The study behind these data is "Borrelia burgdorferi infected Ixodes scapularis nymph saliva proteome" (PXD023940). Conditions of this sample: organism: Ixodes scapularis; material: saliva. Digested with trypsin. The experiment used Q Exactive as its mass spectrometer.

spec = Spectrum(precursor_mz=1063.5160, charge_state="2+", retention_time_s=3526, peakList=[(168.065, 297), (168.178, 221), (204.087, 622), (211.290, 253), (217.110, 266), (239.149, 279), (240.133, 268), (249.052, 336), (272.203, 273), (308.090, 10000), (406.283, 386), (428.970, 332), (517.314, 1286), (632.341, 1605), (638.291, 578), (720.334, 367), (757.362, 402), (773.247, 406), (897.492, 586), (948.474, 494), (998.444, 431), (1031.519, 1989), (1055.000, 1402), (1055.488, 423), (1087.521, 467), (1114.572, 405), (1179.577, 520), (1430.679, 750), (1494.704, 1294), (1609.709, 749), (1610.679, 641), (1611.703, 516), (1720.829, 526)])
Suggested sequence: KQFLN(deam)GGTTPTQVDTM(ox)TNR - 0.60
Measured neutral mass: 2125.017 Da
Fragment ions: {"b(2)-H2O": 239.15, "b(2)-NH3": 240.13, "b(4)": 517.31, "b(5)": 632.34, "y(5)": 638.29, "b(9)": 948.47, "prec-CH4SO^2": 1031.52, "prec-NH3^2": 1055.00, "y(14)-CH4SO": 1430.68, "y(15)": 1609.71}